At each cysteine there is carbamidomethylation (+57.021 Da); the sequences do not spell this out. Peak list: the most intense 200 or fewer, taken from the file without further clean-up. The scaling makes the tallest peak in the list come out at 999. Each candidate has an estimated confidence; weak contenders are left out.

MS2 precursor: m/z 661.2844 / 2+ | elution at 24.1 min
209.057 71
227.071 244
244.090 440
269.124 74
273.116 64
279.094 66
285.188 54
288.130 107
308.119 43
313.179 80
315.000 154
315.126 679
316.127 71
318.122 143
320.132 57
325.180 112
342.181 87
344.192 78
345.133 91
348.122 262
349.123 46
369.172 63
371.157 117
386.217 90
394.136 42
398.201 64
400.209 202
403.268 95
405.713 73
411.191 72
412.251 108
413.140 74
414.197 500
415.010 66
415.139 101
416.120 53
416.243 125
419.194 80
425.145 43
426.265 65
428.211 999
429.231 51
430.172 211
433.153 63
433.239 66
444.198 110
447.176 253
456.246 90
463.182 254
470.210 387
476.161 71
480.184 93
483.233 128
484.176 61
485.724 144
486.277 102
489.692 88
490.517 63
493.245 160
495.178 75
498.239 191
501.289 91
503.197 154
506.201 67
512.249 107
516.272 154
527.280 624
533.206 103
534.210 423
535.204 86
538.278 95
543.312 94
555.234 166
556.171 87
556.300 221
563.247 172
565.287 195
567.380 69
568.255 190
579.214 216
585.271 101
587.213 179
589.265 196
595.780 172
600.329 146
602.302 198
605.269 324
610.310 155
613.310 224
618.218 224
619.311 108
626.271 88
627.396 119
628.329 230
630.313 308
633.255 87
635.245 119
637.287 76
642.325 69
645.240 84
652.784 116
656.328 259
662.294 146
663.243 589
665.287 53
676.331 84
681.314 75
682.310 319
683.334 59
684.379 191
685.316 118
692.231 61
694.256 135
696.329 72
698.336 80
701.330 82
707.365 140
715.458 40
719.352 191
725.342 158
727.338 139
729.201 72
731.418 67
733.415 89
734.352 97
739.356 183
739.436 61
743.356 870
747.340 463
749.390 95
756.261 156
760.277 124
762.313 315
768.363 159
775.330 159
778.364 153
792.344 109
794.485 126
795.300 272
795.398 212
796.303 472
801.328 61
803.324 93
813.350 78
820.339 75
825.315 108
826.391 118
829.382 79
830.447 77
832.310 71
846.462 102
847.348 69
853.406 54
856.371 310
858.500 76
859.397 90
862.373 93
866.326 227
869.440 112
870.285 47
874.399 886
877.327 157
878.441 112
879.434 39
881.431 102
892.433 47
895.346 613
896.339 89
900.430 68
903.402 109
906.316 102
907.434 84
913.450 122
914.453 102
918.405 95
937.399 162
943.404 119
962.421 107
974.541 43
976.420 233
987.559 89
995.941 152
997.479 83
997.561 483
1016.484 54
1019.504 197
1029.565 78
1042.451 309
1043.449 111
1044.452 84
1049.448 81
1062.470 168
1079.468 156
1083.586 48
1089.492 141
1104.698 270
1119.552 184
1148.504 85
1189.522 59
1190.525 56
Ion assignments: 579.214 y4, 694.256 y5, 795.300 y6, 244.090 b2, 315.126 b3, 428.211 b4, 527.280 b5, 628.329 b6, 743.356 b7, 874.399 b8, 1189.522 b10, 430.172 y3-H2O, 877.327 y7-NH3, 411.191 b4-NH3, 610.310 b6-H2O, 725.342 b7-H2O, 856.371 b8-H2O, 1042.451 b9-H2O, 600.329 a6, 652.784 precursor-NH3++, 348.122 int TDM, 412.251 int QALV, 429.231 int LVTD, 433.153 int DMW, 316.127 b3 isotope, 349.123 int TDM isotope, 1043.449 b9-H2O isotope, 1044.452 b9-H2O 2nd isotope, 1190.525 b10 isotope
Best candidate: DQALVTDMWEN (99%)
Elemental formula: C56H84N14O21S | Theoretical neutral mass: 1320.5656 Da | Explained intensity: 26% | Precursor neutral mass: 1320.554 Da | Peptide ends: one end was not made by the enzyme

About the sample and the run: Proteins were cut into peptides with trypsin. MS used: timsTOF Pro.